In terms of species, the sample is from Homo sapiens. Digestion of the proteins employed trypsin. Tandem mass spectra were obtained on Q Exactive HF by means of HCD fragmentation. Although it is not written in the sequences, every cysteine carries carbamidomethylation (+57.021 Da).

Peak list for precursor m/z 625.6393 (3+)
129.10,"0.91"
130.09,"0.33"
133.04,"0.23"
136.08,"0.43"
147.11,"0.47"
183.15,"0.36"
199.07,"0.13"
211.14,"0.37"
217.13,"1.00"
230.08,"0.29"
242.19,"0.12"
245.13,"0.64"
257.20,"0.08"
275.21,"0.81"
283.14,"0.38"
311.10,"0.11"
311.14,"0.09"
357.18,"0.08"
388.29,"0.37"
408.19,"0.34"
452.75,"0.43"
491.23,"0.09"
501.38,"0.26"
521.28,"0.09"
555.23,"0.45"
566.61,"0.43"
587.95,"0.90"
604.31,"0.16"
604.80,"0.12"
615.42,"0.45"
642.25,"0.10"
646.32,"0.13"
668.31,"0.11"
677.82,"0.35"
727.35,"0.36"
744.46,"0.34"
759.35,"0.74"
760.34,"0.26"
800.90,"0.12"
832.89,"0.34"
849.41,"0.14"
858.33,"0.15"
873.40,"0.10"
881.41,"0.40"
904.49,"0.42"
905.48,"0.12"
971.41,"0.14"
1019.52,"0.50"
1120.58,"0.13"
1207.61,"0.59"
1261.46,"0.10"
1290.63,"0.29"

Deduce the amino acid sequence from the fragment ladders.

The precursor appears at m/z 625.6393 with charge 3+; its neutral mass is 1873.896 Da.

y-ion series, C-terminus onward, starting at 19.018 (water plus a proton):
y1 147.11: +128.09 = K
y2 275.21: +128.10 = K
y3 388.29: +113.08 = L/I
y4 501.38: +113.09 = L/I
y5 615.42: +114.04 = N
y6 744.46: +129.04 = E
y7 904.49: +160.03 = C(+57.02)
y8 1019.52: +115.03 = D
y9 1120.58: +101.06 = T
y10 1207.61: +87.03 = S
From the last y ion up to MH+: 667.29 = unidentified residues

We read the b series from the N-terminus, starting from a proton (1.007):
b2 211.14: +210.13 = a gap that may be L/I + P (this step gives no order)
b4 521.28: +310.14 = a gap that may be F + Y (this step gives no order)
b5 668.31: +147.03 = M(+15.99)
b 971.41: +303.10 = unidentified residues

These singly charged ions give only part of the sequence: <gap 210.13><gap 310.14>M[Oxidation]STDCENLLKK. Read L as L or I.

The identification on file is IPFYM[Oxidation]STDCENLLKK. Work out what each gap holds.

- IP: calculated 210.137, observed 210.13
- FY: calculated 310.132, observed 310.14
Peptide mass: 1873.895 Da (calculated).

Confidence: near certain, 99%
Fragment ions: 147.11: y1, 275.21: y2, 388.29: y3, 501.38: y4, 615.42: y5, 744.46: y6, 904.49: y7, 452.75: y7++, 1019.52: y8, 1120.58: y9, 1207.61: y10, 604.31: y10++, 677.82: y11++, 759.35: y12++, 832.89: y13++, 881.41: y14++, 587.95: y14+++, 211.14: b2, 521.28: b4, 668.31: b5, 971.41: b8, 129.10: y1-H2O, 130.09: y1-NH3, 257.20: y2-H2O, 727.35: y12-CH4SO++, 849.41: y14-CH4SO++, 183.15: a2, 217.13: int PF-CO, 242.19: int LK, 245.13: int PF, 311.10: int YM[Oxidation], 357.18: int ENL, 408.19: int PFY, 555.23: int PFYM[Oxidation], 133.04: immonium C(cam), 136.08: immonium Y